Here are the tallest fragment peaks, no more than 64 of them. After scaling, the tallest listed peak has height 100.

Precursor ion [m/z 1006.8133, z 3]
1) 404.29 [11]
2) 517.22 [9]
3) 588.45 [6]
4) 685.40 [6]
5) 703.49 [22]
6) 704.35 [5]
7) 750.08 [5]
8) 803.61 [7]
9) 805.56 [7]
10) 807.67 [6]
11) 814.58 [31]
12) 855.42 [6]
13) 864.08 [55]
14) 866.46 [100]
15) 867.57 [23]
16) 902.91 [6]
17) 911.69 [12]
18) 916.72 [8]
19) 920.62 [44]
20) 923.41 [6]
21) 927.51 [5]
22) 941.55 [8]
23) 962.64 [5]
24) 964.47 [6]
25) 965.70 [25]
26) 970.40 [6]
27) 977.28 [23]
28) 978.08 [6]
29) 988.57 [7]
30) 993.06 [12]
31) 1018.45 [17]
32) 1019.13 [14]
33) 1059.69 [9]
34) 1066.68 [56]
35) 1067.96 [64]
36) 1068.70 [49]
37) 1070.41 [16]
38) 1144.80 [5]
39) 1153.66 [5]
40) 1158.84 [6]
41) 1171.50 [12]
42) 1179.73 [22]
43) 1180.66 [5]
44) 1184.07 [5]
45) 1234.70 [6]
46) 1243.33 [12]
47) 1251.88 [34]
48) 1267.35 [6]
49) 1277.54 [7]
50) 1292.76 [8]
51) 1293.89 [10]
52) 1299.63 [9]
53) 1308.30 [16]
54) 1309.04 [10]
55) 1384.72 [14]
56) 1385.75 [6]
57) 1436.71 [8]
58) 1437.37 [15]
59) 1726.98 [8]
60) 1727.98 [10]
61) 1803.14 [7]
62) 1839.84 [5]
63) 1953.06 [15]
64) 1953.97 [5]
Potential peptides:
- [Carbamidomethyl]-FNFSDDSAETNVNEVLITVYDALQEK - unlikely
- FNFSD[Carbamidomethyl]DSAETNVNEVLITVYDALQEK - unlikely
- FNFSDD[Carbamidomethyl]SAETNVNEVLITVYDALQEK - unlikely
- FNFSDDSAE[Carbamidomethyl]TNVNEVLITVYDALQEK - unlikely
The peaks do not settle the modification site.
Observed mass: 3017.418 Da
Marked peaks for the first candidate: 404.29: y3+ | 517.22: y4+ | 588.45: y5+ | 685.40: y6-H2O+ | 703.49: y6+ | 704.35: y6+ isotope | 750.08: b13++ | 805.56: b14-H2O++ | 814.58: b14++ | 864.08: b15++ | 866.46: y7+ | 911.69: b16-H2O++ | 920.62: b16++ | 923.41: b8-H2O+ | 941.55: b8+ | 965.70: y8+ | 977.28: b17++ | 1018.45: b18-H2O++ | 1066.68: y9+ | 1067.96: b19-H2O++ | 1070.41: b9+ | 1153.66: b10-H2O+ | 1158.84: b20++ | 1171.50: b10+ | 1179.73: y10+ | 1180.66: y10+ isotope | 1251.88: b22++ | 1277.54: y23++ | 1292.76: y11+ | 1308.30: b23++ | 1384.72: b12+ | 1385.75: b12+ isotope | 1436.71: b25++ | 1726.98: b15+ | 1727.98: b15+ isotope | 1839.84: b16+ | 1953.06: b17+ | 1953.97: b17+ isotope

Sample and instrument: Source organism: Bacillus subtilis subsp. subtilis str. 168. Sample conditions: strain: 168 trp+; material: cells (intracellular proteins); extract: Lys-C digest; method: LTQ Orbitrap Elite, CID. Fragmentation technique: CID. Fragment m/z values are accurate only to about 0.5.